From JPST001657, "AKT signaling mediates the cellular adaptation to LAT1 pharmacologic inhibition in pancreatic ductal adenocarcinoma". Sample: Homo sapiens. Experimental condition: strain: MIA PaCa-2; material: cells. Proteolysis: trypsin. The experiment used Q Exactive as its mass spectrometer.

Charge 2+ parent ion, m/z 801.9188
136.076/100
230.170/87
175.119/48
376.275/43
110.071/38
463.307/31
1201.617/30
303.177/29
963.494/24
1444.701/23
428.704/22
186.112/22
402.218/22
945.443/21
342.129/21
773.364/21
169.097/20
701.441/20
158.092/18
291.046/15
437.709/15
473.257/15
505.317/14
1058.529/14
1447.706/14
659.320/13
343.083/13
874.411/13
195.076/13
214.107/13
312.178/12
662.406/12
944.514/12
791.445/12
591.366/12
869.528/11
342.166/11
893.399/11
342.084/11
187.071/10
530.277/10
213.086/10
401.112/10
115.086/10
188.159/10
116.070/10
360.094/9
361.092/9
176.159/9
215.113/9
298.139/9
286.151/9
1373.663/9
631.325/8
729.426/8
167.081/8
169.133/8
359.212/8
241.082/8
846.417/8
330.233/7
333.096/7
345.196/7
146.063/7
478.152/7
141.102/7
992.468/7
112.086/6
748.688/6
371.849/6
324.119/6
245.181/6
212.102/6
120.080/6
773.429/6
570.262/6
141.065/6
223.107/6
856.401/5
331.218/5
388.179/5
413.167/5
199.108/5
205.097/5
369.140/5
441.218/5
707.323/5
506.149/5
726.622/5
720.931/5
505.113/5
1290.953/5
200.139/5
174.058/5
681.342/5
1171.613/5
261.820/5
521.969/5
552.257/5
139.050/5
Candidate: (tmt)-GDAGENTALLEAGR
ID confidence: firm, 99%
Chemical formula: C63[13C]4H112N19[15N]O25
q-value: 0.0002
Taxon: Homo sapiens
Neutral mass: 1601.823 Da
Order not fixed by the main ion series: G1-D2, A12-G13
Identified fragments: y1 = 175.119; y3 = 303.177; y7 = 729.426; y9 = 944.514; y12 = 1201.617; b2 = 402.218; b3 = 473.257; b4 = 530.277; b5 = 659.320; b6 = 773.364; b7 = 874.411; b8 = 945.443; b9 = 1058.529; b10 = 1171.613; y1-17 = 158.092; y2-17 = 215.113; y3-17 = 286.151; b7-18 = 856.401; a5 = 631.325; a7 = 846.417; immonium R-17 = 112.086; whole tag = 230.170